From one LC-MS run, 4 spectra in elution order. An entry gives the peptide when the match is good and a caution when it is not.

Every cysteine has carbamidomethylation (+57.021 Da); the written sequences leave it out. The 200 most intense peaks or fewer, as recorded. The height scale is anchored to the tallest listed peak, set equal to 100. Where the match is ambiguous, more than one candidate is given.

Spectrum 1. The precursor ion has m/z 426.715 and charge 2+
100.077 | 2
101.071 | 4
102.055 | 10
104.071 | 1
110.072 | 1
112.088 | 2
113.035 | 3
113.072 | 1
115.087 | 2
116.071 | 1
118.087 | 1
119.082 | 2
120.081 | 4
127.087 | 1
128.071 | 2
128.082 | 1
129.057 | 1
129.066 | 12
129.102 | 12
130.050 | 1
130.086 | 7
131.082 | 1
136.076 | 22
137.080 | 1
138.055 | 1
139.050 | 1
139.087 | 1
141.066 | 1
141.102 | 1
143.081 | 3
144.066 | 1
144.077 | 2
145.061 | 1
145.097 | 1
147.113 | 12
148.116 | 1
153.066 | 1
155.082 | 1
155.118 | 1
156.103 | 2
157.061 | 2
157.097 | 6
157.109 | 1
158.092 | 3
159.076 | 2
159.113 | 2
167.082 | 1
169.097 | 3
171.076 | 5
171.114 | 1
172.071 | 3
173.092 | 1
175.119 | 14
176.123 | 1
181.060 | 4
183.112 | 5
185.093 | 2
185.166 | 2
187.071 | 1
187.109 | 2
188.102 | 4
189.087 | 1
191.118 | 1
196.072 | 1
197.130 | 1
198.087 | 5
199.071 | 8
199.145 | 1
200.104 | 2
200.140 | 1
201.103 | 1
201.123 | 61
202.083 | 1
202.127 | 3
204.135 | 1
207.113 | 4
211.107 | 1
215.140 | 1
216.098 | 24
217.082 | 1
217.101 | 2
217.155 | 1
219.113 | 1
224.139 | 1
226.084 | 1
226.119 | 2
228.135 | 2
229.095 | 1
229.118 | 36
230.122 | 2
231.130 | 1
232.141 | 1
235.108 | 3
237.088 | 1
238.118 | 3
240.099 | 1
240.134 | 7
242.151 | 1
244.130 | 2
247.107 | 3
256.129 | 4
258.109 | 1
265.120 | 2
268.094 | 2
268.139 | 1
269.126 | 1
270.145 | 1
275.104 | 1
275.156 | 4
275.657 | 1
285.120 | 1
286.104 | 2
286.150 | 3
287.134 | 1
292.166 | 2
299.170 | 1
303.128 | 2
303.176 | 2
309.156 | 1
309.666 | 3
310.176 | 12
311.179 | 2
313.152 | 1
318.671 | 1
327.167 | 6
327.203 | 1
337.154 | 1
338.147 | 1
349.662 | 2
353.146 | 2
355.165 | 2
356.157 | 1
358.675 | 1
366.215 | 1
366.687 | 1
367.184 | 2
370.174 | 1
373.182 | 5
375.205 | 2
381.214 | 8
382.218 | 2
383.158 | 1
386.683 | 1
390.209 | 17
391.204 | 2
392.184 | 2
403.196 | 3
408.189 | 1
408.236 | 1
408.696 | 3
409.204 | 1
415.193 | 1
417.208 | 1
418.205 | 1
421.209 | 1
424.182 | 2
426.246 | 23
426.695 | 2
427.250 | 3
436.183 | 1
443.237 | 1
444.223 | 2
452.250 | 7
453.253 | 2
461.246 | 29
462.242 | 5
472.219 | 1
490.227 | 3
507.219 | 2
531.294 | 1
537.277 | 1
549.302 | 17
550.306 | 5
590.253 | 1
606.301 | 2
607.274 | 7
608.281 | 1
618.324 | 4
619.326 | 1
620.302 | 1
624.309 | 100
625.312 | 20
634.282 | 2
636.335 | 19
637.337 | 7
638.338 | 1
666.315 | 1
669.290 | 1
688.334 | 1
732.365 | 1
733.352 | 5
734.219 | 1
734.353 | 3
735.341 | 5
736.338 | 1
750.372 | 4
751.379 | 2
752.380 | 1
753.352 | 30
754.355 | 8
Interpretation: TNSPAAYK with an M+1 precursor (fairly confident, 90%)
What each peak is: y1-H2O = 129.102 | y1-NH3 = 130.086 | Y immonium = 136.076 | Y immonium iso1 = 137.080 | y1 = 147.113 | y1 iso1 = 148.116 | a2 = 188.102 | b2-H2O = 198.087 | b2-NH3 = 199.071 | b2 = 216.098 | b2 iso1 = 217.101 | int. SPA-H2O = 238.118 | int. PAA = 240.134 | int. SPA = 256.129 | y5++ = 275.156 | y5++ iso1 = 275.657 | b3-H2O = 285.120 | b3-NH3 = 286.104 | y2-H2O = 292.166 | b3 = 303.128 | y6-H2O++ = 309.666 | y2 = 310.176 | y2 iso1 = 311.179 | y6++ = 318.671 | int. SPAA = 327.167 | y7-H2O++ = 366.687 | int. NSPA = 370.174 | y3 = 381.214 | y3 iso1 = 382.218 | b4-NH3 = 383.158 | int. PAAY = 403.196 | prec-H2O++ = 417.208 | y4 = 452.250 | y4 iso1 = 453.253 | y5 = 549.302 | y5 iso1 = 550.306 | y6-H2O = 618.324 | y6-H2O iso1 = 619.326 | y6 = 636.335 | y6 iso1 = 637.337 | y6 iso2 = 638.338 | y7-H2O = 732.365 | y7-NH3 = 733.352 | y7-NH3 iso1 = 734.353 | y7 = 750.372 | y7 iso1 = 751.379 | y7 iso2 = 752.380

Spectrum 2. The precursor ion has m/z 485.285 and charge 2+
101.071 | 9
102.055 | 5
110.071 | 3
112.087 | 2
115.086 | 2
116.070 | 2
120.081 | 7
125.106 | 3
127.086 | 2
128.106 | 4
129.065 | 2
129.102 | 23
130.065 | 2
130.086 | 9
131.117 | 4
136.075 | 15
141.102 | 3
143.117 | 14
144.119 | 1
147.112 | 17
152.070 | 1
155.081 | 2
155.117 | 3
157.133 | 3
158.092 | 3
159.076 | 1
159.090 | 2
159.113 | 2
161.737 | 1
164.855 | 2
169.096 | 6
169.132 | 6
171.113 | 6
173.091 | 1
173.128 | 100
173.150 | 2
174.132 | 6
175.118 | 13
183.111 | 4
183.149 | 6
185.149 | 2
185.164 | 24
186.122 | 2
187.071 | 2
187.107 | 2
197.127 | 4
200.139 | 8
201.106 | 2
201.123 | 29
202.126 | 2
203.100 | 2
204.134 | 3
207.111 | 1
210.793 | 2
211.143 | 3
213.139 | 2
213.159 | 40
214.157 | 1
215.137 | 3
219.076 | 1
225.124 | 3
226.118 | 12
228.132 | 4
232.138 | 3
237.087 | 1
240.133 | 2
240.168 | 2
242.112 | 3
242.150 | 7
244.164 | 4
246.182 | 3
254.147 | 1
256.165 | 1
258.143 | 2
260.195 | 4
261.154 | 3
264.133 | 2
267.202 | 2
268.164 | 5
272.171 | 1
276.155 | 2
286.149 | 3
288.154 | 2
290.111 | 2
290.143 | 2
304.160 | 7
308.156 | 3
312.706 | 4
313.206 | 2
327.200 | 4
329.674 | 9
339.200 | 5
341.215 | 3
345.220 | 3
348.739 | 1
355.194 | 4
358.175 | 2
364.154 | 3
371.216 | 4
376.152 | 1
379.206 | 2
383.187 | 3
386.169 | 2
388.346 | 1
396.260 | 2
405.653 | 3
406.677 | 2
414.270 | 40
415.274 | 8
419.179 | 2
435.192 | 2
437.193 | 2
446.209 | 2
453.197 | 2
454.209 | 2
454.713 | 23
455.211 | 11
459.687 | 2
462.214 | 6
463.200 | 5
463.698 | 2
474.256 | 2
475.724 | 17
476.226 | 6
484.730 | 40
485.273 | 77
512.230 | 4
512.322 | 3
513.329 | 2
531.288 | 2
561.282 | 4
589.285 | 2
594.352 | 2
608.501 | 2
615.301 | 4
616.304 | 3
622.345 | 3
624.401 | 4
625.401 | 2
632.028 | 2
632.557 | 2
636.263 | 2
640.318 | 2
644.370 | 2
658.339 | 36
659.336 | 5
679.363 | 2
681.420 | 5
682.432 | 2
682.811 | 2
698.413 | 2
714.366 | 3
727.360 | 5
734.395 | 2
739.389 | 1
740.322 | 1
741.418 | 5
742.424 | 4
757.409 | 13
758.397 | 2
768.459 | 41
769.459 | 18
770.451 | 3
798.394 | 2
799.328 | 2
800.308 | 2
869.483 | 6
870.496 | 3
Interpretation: VLVPVGEEK (fairly confident, 95%)
What each peak is: E immonium = 102.055 | y1-H2O = 129.102 | y1-NH3 = 130.086 | y1 = 147.112 | a2 = 185.164 | b2 = 213.159 | int. PVG = 254.147 | y2-H2O = 258.143 | y2 = 276.155 | y6++ = 329.674 | y7++ = 379.206 | y4 = 462.214 | int. PVGEE = 512.230 | y5 = 561.282 | y6 = 658.339 | y7-H2O = 739.389 | y7 = 757.409

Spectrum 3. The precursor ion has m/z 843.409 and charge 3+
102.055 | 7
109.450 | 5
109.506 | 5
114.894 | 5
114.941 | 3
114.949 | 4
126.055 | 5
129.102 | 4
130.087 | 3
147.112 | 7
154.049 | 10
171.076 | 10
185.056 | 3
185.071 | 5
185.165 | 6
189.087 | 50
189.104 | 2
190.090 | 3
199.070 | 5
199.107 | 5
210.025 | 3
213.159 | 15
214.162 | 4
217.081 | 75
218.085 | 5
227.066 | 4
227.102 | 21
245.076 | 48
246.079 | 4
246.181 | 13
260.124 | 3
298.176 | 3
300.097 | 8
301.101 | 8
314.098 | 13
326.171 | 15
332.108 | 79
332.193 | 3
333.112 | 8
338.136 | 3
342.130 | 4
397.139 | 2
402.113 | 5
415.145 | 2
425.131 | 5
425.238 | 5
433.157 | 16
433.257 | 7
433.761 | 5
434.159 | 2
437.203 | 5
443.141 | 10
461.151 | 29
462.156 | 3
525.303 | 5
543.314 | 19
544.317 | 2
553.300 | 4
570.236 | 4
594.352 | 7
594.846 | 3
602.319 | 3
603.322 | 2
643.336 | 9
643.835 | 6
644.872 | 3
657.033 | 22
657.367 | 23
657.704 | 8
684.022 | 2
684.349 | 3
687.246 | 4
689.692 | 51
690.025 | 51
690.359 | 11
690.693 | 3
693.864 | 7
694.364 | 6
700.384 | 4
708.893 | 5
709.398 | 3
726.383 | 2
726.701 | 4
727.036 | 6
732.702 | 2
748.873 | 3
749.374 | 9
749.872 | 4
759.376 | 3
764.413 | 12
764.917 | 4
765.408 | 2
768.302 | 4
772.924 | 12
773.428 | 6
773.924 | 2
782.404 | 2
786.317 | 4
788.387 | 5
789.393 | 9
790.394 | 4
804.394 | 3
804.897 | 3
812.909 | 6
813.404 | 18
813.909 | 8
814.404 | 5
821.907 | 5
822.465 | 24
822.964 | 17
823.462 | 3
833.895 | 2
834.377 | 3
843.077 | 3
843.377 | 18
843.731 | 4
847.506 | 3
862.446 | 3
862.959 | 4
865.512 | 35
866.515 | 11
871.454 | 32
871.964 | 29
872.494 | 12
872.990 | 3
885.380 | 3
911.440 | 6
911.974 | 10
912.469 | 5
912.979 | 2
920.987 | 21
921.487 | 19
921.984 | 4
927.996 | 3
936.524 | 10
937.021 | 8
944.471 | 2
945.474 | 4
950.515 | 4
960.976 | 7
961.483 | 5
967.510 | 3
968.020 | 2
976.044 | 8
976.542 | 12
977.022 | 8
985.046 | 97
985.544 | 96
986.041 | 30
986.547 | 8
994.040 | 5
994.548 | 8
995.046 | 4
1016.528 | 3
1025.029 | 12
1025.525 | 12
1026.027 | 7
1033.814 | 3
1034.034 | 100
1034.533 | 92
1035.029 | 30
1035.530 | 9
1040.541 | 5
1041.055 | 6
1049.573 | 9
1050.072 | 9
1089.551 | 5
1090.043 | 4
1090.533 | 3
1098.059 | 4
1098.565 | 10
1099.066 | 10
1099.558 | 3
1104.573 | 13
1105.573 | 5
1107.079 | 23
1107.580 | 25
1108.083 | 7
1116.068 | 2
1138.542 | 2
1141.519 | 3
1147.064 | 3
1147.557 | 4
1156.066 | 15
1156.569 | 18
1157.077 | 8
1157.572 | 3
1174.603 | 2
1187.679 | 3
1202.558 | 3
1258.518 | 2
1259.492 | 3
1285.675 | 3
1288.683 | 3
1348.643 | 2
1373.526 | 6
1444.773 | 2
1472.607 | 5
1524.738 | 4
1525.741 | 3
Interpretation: no peptide assigned

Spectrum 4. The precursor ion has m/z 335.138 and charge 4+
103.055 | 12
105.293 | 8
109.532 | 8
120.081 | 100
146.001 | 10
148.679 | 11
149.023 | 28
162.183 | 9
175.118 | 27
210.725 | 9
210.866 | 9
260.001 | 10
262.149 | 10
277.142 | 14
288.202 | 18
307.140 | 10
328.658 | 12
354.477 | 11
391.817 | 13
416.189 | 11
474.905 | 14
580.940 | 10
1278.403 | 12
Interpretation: no peptide assigned

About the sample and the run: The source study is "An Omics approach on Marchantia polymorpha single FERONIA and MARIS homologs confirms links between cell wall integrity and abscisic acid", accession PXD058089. Species of origin: Marchantia polymorpha. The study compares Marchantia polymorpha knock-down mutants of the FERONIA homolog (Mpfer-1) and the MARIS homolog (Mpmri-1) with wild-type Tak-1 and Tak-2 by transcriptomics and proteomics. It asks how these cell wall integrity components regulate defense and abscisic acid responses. Sample conditions: run type: fraction series; material: thallus with rhizoids; pooled conditions: Tak-1, Tak-2, Mpfer-1, Mpmri-1; extract: strong cation exchange fractionation; fraction: SCX fraction 5. The peptides come from proteins digested with trypsin. Instrument = Q Exactive Plus; fragmentation = HCD.